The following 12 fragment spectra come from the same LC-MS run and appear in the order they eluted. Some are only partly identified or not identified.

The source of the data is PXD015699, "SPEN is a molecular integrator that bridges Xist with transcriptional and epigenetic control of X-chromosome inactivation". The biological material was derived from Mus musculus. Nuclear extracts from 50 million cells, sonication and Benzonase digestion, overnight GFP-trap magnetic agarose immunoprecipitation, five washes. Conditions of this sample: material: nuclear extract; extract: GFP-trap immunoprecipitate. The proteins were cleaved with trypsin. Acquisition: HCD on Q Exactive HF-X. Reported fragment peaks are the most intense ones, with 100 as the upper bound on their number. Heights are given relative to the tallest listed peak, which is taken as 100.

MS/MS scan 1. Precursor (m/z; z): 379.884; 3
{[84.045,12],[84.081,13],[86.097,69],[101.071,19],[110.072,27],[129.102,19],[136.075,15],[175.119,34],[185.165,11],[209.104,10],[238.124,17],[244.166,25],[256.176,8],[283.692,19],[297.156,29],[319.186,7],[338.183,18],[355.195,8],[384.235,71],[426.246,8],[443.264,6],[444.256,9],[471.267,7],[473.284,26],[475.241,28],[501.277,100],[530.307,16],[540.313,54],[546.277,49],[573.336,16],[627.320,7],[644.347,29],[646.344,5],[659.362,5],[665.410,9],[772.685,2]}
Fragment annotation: 501.277: b5; 86.097: immonium L/I; 540.313: y5; 297.156: internal-PAQ; 473.284: a5; 244.166: y2; 129.102: y1-H2O; 101.071: immonium Q; 84.081: immonium K-NH3; 84.045: immonium Q-NH3; 444.256: b4; 355.195: y3-NH3; 426.246: b4-H2O; 319.186: y6++; 443.264: y4
Candidate sequences:
#1 RLSSGPPAQPK	99%
Chemical formula: C49H84N16O15
Measured neutral mass: 1136.630 Da
Order not shown by the fragments: R1-S4, A8-Q9, P10-K11
Looks chimeric with: VRQPIAHYR/3 at m/z 380.55, with 175.119: y1; 256.176: b2; 338.183: y2; 384.235: b3; 475.241: y3; 546.277: y4; 659.362: y5; 665.410: b6

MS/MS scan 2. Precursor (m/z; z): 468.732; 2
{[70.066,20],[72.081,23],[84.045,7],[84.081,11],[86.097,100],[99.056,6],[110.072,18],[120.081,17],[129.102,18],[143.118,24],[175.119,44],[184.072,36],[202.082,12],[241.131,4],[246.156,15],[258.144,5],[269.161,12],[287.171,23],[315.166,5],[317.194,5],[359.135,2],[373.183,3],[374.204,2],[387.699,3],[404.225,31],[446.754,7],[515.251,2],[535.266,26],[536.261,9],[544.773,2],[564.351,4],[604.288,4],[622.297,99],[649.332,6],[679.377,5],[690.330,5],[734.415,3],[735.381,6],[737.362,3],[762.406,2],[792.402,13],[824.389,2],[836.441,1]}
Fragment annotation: 86.097: immonium L/I; 622.297: y6; 175.119: y1; 184.072: b3-H2O; 404.225: y4; 535.266: y5; 287.171: a4; 246.156: y2; 792.402: y8; 202.082: b3; 735.381: y7; 258.144: internal-SGL; 317.194: y3; 315.166: b4; 604.288: y6-H2O; 387.699: y8-H2O++
Candidate sequences:
#1 GSGLSMSAAR	99%
Chemical formula: C36H65N13O14S
Measured neutral mass: 935.449 Da
Order not shown by the fragments: G1-S2

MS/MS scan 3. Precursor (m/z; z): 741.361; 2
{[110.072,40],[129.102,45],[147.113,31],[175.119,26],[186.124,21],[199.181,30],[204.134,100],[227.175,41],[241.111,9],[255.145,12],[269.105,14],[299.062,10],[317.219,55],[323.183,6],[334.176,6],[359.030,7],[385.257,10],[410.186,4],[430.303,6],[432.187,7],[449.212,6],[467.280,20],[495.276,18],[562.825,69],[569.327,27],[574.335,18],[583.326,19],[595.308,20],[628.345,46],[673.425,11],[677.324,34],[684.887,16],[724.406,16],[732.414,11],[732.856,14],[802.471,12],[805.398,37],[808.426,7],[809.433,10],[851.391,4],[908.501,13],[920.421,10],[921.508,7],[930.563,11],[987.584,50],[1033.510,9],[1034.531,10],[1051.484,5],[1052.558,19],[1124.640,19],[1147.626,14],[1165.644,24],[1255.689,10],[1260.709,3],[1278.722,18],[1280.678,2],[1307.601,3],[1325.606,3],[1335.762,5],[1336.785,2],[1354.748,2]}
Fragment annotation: 805.398: y8; 677.324: b5; 175.119: y1; 595.308: y11++; 920.421: y9; 1033.510: y10; 432.187: b3-NH3; 449.212: b3; 1307.601: b12
Candidate sequences:
#1 YERIDGGITGNMR	90%
Chemical formula: C61H100N20O21S
Measured neutral mass: 1480.707 Da
Order not shown by the fragments: Y1-E2, G6-M12
Looks chimeric with: LLMHGKEVGSIIGK/2 at m/z 741.43, with 147.113: y1; 204.134: y2; 227.175: b2; 317.219: y3; 430.303: y4; 495.276: b4; 673.425: y7; 809.433: b7; 908.501: b8; 930.563: y9; 987.584: y10; 1052.558: b10; 1124.640: y11; 1165.644: b11; 1255.689: y12; 1278.722: b12

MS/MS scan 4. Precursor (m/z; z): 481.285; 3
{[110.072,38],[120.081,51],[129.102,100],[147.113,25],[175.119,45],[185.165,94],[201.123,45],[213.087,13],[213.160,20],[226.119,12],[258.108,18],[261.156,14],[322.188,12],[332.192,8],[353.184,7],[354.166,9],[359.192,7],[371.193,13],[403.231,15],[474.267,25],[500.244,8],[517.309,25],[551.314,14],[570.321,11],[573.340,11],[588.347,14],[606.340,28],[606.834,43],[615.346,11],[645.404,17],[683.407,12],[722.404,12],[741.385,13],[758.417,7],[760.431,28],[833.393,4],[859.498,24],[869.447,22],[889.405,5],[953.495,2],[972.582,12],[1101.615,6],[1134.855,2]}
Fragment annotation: 185.165: a2; 175.119: y1; 606.834: y11-NH3++; 606.340: y11-H2O++; 760.431: y7; 517.309: y5; 859.498: y8; 213.160: b2; 258.108: internal-QE; 645.404: y6; 551.314: y10++; 371.193: internal-IQE; 972.582: y9; 615.346: y11++; 353.184: internal-IQE-H2O
Candidate sequences:
#1 VIQEIVDKSGVVR	99%
Chemical formula: C63H112N18O20
Measured neutral mass: 1440.833 Da
Order not shown by the fragments: V1-I2, S9-V12

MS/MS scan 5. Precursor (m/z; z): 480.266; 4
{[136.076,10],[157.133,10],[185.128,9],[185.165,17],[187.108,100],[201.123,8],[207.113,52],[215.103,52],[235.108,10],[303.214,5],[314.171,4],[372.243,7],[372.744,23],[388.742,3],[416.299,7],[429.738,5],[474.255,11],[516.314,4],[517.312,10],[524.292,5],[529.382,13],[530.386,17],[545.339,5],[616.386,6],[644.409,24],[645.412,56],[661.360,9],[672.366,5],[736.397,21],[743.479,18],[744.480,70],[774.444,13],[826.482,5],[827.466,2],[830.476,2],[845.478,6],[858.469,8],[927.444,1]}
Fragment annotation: 207.113: a2; 736.397: y12++; 235.108: b2; 858.469: y7; 672.366: y11++; 429.738: y7++; 545.339: y4; 524.292: y13+++
Candidate sequences:
#1 SFLVQSRLEPSELKER	90%
Chemical formula: C84H140N24O27
Measured neutral mass: 1917.035 Da
Order not shown by the fragments: S1-F2, S6-E9, P10-E12, L13-R16
Looks chimeric with: DVVDLIRK/2 at m/z 479.29, with 215.103: b2; 303.214: y2; 314.171: b3; 416.299: y3; 529.382: y4; 644.409: y5; 743.479: y6

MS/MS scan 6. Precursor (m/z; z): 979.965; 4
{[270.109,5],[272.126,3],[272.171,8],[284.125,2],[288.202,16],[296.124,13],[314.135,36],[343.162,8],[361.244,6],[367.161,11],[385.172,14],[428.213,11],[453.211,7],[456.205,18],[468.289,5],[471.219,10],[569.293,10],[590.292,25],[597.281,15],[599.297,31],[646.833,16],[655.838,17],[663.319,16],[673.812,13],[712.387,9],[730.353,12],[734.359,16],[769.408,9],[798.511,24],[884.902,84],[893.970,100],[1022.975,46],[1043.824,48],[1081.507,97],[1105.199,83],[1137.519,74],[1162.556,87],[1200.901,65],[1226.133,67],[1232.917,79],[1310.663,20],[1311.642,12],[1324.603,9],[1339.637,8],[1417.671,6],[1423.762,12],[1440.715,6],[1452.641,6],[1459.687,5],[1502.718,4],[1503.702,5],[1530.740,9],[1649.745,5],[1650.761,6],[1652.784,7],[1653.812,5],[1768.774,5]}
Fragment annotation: 884.902: y16++; 1232.917: y33+++; 1137.519: y20++; 1022.975: y18++; 314.135: internal-PDT; 456.205: internal-PDTAA; 663.319: y6; 734.359: y7; 597.281: y11++; 385.172: internal-PDTA; 296.124: internal-PDT-H2O; 428.213: internal-ALEN; 569.293: internal-PDTAAL; 1324.603: y12; 1530.740: b14; 343.162: internal-IND; 1650.761: y15-H2O isotope; 1417.671: b13; 1452.641: y13; 1649.745: y15-H2O; 1768.774: y16
Candidate sequences:
#1 GYPDTAALENRQTIINDYITSQQMHHNAASAMAQR	90%
Chemical formula: C164H258N52O56S2
Measured neutral mass: 3915.831 Da
Order not shown by the fragments: G1-Y2, P3-T13, N16-D17, Y18-I19, T20-Q22, H25-A28, S30-R35

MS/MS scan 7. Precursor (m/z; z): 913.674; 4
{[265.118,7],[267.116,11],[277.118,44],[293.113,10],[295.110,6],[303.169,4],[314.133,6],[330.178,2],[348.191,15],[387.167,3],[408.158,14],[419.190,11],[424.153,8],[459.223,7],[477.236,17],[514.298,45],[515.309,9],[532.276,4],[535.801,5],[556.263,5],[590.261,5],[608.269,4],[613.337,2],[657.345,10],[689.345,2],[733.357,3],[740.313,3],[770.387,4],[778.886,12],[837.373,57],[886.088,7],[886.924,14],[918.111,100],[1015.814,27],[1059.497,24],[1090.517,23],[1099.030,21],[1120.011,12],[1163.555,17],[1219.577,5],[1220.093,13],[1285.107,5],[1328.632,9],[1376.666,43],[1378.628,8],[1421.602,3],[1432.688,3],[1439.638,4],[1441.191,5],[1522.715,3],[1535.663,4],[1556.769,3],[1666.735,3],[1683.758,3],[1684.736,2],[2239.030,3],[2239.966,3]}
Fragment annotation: 918.111: y24+++; 514.298: y4; 277.118: internal-FE; 1376.666: y24++; 1090.517: y19-NH3++; 1099.030: y19++; 477.236: b4; 1163.555: y20++; 348.191: b3; 408.158: internal-FEM; 886.924: y15++; 1220.093: y21++; 778.886: y13++; 267.116: internal-MY-CO; 293.113: internal-YE; 657.345: y11++; 424.153: internal-EMY; 459.223: b4-H2O; 265.118: internal-YE-CO; 295.110: internal-MY; 314.133: internal-EPS; 590.261: b5-H2O; 1441.191: y25++; 535.801: y9++; 556.263: internal-PSELE; 608.269: b5; 770.387: y13-NH3++; 1432.688: y25-NH3++; 1556.769: y13; 1522.715: y26++; 330.178: b3-H2O
Candidate sequences:
#1 SIFEMYEPSELESSHLTDQDNEIRATDLPER	90%
Chemical formula: C155H239N41O59S
Measured neutral mass: 3650.667 Da
Order not shown by the fragments: S1-F3, P8-E10, S13-L16, T17-D18, Q19-D20, N21-E22, I23-D27, L28-R31

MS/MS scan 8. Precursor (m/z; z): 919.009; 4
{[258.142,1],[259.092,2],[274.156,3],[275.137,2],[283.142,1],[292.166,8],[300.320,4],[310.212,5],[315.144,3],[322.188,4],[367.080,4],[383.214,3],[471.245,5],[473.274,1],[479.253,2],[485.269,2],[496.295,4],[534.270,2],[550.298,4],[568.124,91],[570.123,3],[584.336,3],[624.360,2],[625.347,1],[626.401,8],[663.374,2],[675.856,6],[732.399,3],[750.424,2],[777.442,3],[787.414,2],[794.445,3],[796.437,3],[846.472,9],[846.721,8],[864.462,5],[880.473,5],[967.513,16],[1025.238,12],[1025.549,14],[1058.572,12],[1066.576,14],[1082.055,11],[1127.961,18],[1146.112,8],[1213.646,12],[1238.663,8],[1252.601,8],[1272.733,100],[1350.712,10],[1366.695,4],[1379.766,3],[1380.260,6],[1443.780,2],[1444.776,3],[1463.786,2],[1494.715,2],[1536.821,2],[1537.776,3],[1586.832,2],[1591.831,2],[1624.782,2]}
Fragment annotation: 1127.961: y31+++; 967.513: y9; 1066.576: y10; 1213.646: y11; 1082.055: y20++; 1350.712: y12; 292.166: b2; 1146.112: y21++; 1380.260: y26++ isotope; 675.856: y12++; 310.212: internal-PIV; 880.473: y8; 322.188: internal-LAH; 496.295: y4; 1379.766: y26++; 274.156: b2-H2O; 732.399: y13++; 584.336: b5-NH3; 383.214: y3; 796.437: y14++; 1591.831: y14; 275.137: b2-NH3; 1463.786: y13; 787.414: y14-H2O++; 1443.780: y27++; 1536.821: y28++; 485.269: b4-NH3; 473.274: internal-YPIV
Candidate sequences:
#1 KYPIVWQGLLALKNDTAAVQLHFVSGNNVLAHR	90%
Chemical formula: C169H266N48O44
Measured neutral mass: 3672.007 Da
Order not shown by the fragments: K1-Y2, P3-V5, G8-L12, N14-V19, G26-V29, A31-R33

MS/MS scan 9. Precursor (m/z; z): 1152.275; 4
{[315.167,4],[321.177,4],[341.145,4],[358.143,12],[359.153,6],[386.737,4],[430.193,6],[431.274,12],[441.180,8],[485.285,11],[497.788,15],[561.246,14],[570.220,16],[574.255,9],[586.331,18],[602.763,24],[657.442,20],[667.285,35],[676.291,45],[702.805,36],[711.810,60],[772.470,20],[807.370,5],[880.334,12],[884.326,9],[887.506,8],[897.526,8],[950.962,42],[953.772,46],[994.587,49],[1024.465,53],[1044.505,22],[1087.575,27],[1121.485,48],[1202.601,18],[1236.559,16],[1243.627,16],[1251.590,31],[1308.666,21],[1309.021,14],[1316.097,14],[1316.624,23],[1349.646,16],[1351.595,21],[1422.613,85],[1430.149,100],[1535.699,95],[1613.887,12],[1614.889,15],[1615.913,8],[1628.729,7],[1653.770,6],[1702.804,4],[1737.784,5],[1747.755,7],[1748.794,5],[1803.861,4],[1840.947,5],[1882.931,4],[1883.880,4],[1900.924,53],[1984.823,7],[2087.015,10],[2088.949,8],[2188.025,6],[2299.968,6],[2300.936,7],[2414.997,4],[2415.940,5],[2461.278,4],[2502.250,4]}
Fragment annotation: 1430.149: y24++; 1535.699: b14; 1422.613: b13; 711.810: b13++; 1900.924: y16; 1024.465: y26+++; 1121.485: b10; 953.772: y24+++; 676.291: b12++; 950.962: y16++; 702.805: b13-H2O++; 667.285: b12-H2O++; 1251.590: y21++; 1087.575: y9; 602.763: b11-H2O++; 1351.595: b12; 657.442: y5; 772.470: y6; 1202.601: y10; 570.220: internal-PDPME; 561.246: b10++; 1316.097: y22++; 880.334: b8; 431.274: y3; 358.143: internal-PME; 2087.015: y17; 887.506: y7; 441.180: internal-PDPM; 1747.755: b16; 2188.025: y18; 359.153: internal-QTE; 430.193: internal-QTEA; 1702.804: y14; 1803.861: y15; 1882.931: y16-H2O; 341.145: internal-QTE-H2O; 386.737: y6++; 1883.880: y16-NH3
Candidate sequences:
#1 ADPDHQESLQTEAIPDPMEGEQTWPTEEELDEADDLLKQR	90%
Chemical formula: C194H297N51O77S
Measured neutral mass: 4605.071 Da
Order not shown by the fragments: A1-S8, L9-Q10, T11-E12, P15-D16, P17-M18, G20-Q22, E27-L30, E32-A33, K38-R40

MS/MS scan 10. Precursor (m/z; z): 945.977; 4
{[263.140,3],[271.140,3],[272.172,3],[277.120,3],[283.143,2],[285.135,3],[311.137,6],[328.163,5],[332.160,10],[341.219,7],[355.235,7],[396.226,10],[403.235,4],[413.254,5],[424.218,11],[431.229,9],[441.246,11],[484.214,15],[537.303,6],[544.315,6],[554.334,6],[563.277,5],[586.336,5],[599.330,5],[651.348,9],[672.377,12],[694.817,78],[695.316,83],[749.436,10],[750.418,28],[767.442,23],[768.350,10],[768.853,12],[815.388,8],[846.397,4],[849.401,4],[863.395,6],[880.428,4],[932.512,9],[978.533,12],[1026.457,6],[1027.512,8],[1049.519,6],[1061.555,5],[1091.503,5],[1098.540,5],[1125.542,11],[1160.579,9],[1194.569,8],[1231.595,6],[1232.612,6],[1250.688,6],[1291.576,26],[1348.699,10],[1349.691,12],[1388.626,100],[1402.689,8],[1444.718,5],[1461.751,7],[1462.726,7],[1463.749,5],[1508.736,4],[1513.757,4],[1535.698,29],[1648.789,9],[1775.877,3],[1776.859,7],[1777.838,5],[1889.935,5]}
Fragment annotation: 1388.626: y12; 695.316: y12++ isotope; 694.817: y12++; 1535.698: y13; 750.418: b8-NH3; 1291.576: y11; 767.442: b8; 484.214: internal-PGSNQ; 672.377: internal-PAYVLQ; 768.853: y13++ isotope; 978.533: b10; 424.218: b5-NH3; 441.246: b5; 768.350: y13++; 332.160: internal-PAY; 749.436: b8-H2O; 1160.579: y20++; 431.229: internal-PAYV; 1648.789: y14; 651.348: b7-NH3; 341.219: internal-IIN; 355.235: internal-LQI; 1461.751: b15; 1776.859: y15; 537.303: b6-NH3; 544.315: internal-PAYVL; 554.334: b6; 311.137: b4-NH3; 599.330: y5; 413.254: a5; 328.163: b4; 1889.935: y16; 1091.503: y9; 1444.718: b15-NH3; 1775.877: b18-NH3; 271.140: b3; 263.140: internal-YV; 277.120: internal-EF
Candidate sequences:
#1 QAAGIINVPNPGSNQPAYVLQIFPPCEFSESHLSR	90%
Chemical formula: C169H258N46O51S
Measured neutral mass: 3779.879 Da
Order not shown by the fragments: Q1-A3, N7-V8, P9-N10, P11-Q15, P16-V19, P25-C26, E27-E30, S31-R35

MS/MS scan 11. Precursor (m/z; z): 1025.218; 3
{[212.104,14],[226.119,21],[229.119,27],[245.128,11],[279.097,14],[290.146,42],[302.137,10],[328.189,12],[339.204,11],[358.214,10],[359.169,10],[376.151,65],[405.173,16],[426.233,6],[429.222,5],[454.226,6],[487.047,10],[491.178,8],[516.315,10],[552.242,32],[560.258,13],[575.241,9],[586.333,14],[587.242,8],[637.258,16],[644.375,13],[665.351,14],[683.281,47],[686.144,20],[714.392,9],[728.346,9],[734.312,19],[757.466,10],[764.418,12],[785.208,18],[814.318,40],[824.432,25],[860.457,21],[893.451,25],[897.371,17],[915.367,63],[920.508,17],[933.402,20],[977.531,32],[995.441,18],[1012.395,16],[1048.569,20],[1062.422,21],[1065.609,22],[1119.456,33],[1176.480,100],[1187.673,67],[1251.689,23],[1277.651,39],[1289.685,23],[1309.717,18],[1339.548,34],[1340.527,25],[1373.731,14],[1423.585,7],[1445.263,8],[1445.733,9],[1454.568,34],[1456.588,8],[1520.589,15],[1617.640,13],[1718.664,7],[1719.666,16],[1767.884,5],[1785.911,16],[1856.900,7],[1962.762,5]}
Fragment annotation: 1187.673: y21++; 683.281: b6-NH3; 229.119: b2; 1251.689: y22++; 1065.609: y19++; 1373.731: y24++; 328.189: b3
Candidate sequences:
#1 DLVEDQPFPGLLRTENLGLEELAHVLR	60%
#2 something unlisted	40%
Measured neutral mass: 3072.632 Da

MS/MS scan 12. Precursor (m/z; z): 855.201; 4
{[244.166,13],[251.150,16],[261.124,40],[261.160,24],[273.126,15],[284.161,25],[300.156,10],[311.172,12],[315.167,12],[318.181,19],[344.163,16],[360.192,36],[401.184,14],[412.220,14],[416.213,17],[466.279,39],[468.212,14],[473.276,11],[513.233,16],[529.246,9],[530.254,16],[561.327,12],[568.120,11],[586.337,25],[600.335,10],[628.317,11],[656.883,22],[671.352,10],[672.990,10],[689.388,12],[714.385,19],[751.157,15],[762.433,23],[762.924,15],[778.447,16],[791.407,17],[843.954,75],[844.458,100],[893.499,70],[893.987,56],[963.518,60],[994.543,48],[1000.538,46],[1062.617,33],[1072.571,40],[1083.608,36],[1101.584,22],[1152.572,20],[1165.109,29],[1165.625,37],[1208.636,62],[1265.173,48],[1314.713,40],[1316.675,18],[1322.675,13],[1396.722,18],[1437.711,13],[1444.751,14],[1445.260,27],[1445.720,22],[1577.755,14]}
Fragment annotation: 1208.636: y20++; 963.518: y24+++; 1265.173: y21++; 1314.713: y22++; 360.192: internal-PYV; 1062.617: y9; 1165.109: y19++; 1445.260: y24++ isotope; 284.161: b3-H2O; 1445.720: b13-H2O; 656.883: y11++; 714.385: y12++; 416.213: b4; 513.233: b5-NH3; 530.254: b5; 1444.751: y24++; 315.167: internal-SLN; 561.327: y5; 689.388: y6; 473.276: internal-PYVI; 600.335: y10++
Candidate sequences:
#1 TSLNNPYVISWSTLEREDIHFILQTLEAK	90%
Chemical formula: C155H241N39O48
Measured neutral mass: 3416.775 Da
Order not shown by the fragments: T1-N4, P6-Y7, W11-E17, F21-L23, T25-K29